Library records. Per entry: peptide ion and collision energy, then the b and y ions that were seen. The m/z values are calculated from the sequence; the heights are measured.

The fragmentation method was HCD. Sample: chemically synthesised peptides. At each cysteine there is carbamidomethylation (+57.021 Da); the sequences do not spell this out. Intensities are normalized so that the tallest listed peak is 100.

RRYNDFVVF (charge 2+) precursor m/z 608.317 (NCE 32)
166.086 9 y1
265.155 12 y2
353.175 100 b5²⁺
426.709 39 b6²⁺
476.243 58 b7²⁺
525.778 39 b8²⁺
590.316 3 b4
705.343 6 b5
852.411 3 b6
951.480 9 b7

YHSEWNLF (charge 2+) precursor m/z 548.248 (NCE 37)
166.086 100 y1
279.170 12 y2
301.130 64 b2
388.162 12 b3
517.204 28 b4
703.283 12 b5
817.326 30 b6

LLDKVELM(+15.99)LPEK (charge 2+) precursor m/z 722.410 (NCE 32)
147.113 18 y1
227.175 23 b2
276.155 8 y2
342.202 19 b3
373.208 100 y3
470.297 11 b4
479.768 2 b8²⁺
486.292 20 y4
536.310 1 b9²⁺
551.812 22 y9²⁺
569.366 26 b5
609.326 27 y10²⁺
633.328 13 y5
665.868 12 y11²⁺
698.408 12 b6
746.412 19 y6
875.454 54 y7
958.528 7 b8
974.523 44 y8
1071.612 7 b9
1102.618 7 y9
1217.645 17 y10

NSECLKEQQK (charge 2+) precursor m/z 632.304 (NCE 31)
147.113 51 y1
202.082 59 b2
275.171 17 y2
331.125 36 b3
403.230 17 y3
467.245 38 y7²⁺
491.155 24 b4
495.221 5 b8²⁺
531.766 42 y8²⁺
532.273 83 y4
575.282 100 y9²⁺
604.240 14 b5
660.367 62 y5
732.334 6 b6
773.452 49 y6
861.377 23 b7
933.482 96 y7
989.436 22 b8
1062.525 46 y8
1117.494 14 b9
1149.557 9 y9

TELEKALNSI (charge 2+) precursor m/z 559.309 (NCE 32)
132.102 39 y1
219.134 45 y2
231.098 100 b2
333.177 6 y3
344.182 10 b3
473.224 8 b4
493.761 10 b9²⁺
517.298 4 y5
601.319 4 b5
645.393 24 y6
672.356 18 b6
774.436 24 y7
785.440 14 b7
887.520 57 y8
899.483 11 b8
986.515 5 b9
1016.562 3 y9

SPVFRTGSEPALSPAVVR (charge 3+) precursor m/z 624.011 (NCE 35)
175.119 17 y1
185.092 20 b2
271.176 35 y5²⁺
274.187 4 y2
284.160 7 b3
314.692 5 y6²⁺
373.203 2 b7²⁺
373.256 8 y3
431.229 2 b4
444.293 19 y4
455.279 11 y9²⁺
481.241 12 b9²⁺
529.767 17 b10²⁺
541.346 100 y5
565.285 7 b11²⁺
587.330 5 b5
628.378 93 y6
688.378 1 b6
720.402 4 y14²⁺
741.462 62 y7
745.399 5 b7
749.388 4 b15²⁺
793.936 22 y15²⁺
812.499 30 y8
832.431 11 b8
843.470 28 y16²⁺
891.997 3 y17²⁺
909.552 30 y9
961.474 68 b9
1129.564 27 b11
1242.648 3 b12
1283.695 1 y13
1329.680 3 b13